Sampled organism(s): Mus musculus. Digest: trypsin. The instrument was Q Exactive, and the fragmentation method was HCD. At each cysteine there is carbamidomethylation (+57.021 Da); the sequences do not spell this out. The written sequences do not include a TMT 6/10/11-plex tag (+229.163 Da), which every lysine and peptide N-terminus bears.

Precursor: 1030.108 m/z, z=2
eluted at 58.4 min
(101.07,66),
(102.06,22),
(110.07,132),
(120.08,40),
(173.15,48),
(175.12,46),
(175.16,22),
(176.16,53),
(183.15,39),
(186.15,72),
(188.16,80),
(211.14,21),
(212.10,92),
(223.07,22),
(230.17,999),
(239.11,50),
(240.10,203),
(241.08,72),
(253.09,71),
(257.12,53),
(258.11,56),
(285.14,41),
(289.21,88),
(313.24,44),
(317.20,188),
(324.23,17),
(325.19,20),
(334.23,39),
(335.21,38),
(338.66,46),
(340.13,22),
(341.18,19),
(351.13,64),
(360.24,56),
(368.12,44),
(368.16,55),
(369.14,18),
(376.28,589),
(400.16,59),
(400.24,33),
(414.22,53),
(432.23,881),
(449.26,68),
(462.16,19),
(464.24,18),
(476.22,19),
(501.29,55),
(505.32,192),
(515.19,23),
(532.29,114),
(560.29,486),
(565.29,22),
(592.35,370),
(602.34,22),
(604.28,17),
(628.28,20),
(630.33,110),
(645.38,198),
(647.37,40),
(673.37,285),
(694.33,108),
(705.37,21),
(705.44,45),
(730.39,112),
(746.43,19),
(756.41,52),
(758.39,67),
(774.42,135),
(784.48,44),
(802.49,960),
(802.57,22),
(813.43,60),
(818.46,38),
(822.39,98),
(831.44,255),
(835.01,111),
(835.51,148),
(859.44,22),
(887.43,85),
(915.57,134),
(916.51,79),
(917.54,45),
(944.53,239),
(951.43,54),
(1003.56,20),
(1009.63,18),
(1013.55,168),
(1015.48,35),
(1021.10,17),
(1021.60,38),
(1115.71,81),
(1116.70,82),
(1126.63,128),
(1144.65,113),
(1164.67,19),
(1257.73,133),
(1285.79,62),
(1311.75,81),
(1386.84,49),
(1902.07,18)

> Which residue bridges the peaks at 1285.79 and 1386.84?
The gap equals 101.05 and corresponds to threonine (T), which has a residue mass of 101.05.

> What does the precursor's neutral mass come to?
With 1.00728 as the proton mass, (m/z − 1.00728) × 2 = 2058.201 Da.

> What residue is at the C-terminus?
K, lysine.

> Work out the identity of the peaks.
230.17: whole tag | 802.49: y5 | 432.23: b2 | 376.28: y1 | 560.29: b3 | 592.35: y3 | 673.37: b4 | 831.44: b6 | 944.53: b7 | 645.38: a4 | 505.32: y2 | 317.20: b1 | 1013.55: b8-H2O | 774.42: b5 | 915.57: y6 | 1257.73: b10 | 1126.63: b9-H2O | 532.29: a3 | 1144.65: b9 | 289.21: a1 | 101.07: immonium Q | 1285.79: y10 | 813.43: b6-H2O | 414.22: b2-H2O | 756.41: b5-H2O | 1386.84: y11 | 705.44: y4 | 784.48: y5-H2O | 183.15: LP-CO internal | 1021.60: parent-NH3++ | 102.06: immonium E | 211.14: LP internal | 746.43: a5 | 1021.10: parent-H2O++ | 324.23: LLP internal

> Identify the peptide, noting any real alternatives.
SDQLTGLSLLPLSEK
Confidence: 0.99
Also possible: none

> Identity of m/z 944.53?
m/z 944.53 is assigned as b7, that is, the first 7 residues (SDQLTGL), charge 1+.

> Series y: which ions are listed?
y1, y2, y3, y4, y5, y6, y10 and y11.

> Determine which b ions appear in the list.
b1, b2, b3, b4, b5, b6, b7, b9 and b10.